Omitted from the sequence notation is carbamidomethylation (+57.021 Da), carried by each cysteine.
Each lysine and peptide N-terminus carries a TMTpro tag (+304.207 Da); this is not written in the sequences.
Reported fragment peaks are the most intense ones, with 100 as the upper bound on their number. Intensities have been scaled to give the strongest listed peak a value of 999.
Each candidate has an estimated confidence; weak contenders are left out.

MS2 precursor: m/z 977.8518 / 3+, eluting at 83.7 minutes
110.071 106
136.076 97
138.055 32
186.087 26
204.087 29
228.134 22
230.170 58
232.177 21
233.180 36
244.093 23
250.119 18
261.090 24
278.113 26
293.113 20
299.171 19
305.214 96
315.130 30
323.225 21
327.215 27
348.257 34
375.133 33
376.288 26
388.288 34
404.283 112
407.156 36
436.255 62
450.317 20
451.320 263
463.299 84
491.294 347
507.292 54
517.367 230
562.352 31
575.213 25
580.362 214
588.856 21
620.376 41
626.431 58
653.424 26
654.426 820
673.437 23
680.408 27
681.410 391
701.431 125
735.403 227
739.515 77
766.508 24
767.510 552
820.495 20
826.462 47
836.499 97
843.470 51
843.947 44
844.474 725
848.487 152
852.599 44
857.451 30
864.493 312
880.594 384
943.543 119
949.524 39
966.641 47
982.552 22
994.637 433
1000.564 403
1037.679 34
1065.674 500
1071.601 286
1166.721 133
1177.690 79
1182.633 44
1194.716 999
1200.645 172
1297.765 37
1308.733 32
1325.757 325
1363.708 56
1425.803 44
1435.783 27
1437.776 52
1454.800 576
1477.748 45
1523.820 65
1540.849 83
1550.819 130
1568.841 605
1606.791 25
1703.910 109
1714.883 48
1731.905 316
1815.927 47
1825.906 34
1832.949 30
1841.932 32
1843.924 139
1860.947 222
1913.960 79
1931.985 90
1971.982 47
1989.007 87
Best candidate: VIHIINAEMENYEAGVYTEK - 0.99
Modified residues: only the fixed ones
Elemental formula: C119[13C]14H209N27[15N]4O40S
Calculated mass: 2930.5345 Da
Intensity explained: 82%
Bond coverage: 19 of 19
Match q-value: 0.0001
Measured neutral mass: 2930.534 Da
Identified fragments:
y1 +K: 451.320
y2 +E: 580.362
y3 +T: 681.410
y4 +Y: 844.474
y5 +V: 943.543
y6 +G: 1000.564
y7 +A: 1071.601
y8 +E: 1200.645
y9 +Y: 1363.708
y10 +N: 1477.748
y11 +E: 1606.791
b1 +V: 404.283
b2 +I: 517.367
b3 +H: 654.426
b4 +I: 767.510
b5 +I: 880.594
b6 +N: 994.637
b7 +A: 1065.674
b8 +E: 1194.716
b9 +M: 1325.757
b10 +E: 1454.800
b11 +N: 1568.841
b12 +Y: 1731.905
b13 +E: 1860.947
b14 +A: 1931.985
b15 +G: 1989.007
y2-H2O: 562.352
y4-H2O: 826.462
y6-H2O: 982.552
y8-H2O: 1182.633
b8-NH3: 1177.690
b8-H2O^2: 588.856
b9-NH3: 1308.733
b10-NH3: 1437.776
b11-H2O: 1550.819
b12-NH3: 1714.883
b12-H2O^2: 857.451
b13-NH3: 1843.924
b14-H2O: 1913.960
b15-NH3: 1971.982
a1: 376.288
a3: 626.431
a4: 739.515
a5: 852.599
a6: 966.641
a7: 1037.679
a8: 1166.721
a9: 1297.765
a11: 1540.849
a12: 1703.910
a13: 1832.949
internal NA: 186.087
internal IN: 228.134
internal EN: 244.093
internal NY-CO: 250.119
internal EM: 261.090
internal NY: 278.113
internal YE: 293.113
internal INA: 299.171
internal NAE: 315.130
internal MEN: 375.133
internal ENY: 407.156
Imm-H: 110.071
Imm-Y: 136.076
whole tag: 305.214

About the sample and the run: Species sampled: Rattus norvegicus. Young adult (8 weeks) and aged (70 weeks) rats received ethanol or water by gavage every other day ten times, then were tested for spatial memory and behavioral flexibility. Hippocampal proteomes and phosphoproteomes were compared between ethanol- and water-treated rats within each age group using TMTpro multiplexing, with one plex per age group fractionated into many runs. Sample details: material: hippocampus; time: aged (70 weeks old at start); tmt mix: ethanol gavage and water gavage rats; fraction: 3. Peptides were produced with trypsin as the protease. Analysis was carried out on Q Exactive HF.